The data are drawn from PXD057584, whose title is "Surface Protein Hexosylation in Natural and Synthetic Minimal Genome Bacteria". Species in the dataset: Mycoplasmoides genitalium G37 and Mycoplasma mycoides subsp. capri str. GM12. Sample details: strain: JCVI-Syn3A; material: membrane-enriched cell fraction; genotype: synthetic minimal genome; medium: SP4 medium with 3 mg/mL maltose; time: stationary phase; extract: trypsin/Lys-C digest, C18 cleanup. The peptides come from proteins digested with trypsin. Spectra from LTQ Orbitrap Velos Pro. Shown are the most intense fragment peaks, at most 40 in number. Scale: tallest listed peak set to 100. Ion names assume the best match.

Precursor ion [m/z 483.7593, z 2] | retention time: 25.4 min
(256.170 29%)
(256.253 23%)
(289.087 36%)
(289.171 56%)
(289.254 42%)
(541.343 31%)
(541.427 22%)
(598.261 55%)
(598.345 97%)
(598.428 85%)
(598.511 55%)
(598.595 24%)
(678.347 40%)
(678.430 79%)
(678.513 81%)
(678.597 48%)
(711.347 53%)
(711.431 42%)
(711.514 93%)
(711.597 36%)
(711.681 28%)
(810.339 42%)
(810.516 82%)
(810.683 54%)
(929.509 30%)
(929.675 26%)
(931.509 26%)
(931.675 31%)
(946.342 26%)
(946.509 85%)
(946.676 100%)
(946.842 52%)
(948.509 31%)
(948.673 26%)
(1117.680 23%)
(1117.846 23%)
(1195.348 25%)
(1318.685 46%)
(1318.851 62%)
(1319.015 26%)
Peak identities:
y2 +NR 289.171
y5 +GHD 598.261
y6 +I 711.347
b3 +GVV 256.170
b7 678.347
Interpretation: GVVIGHDNR, probability 0.90
Elemental formula: C40H67N15O13
Explained intensity: 12%
Cleavages seen: 3 of 8
Protein: Phosphoglucomutase/phosphomannomutase, C-terminal domain protein (TS59_0910, A0AAE2EHG0)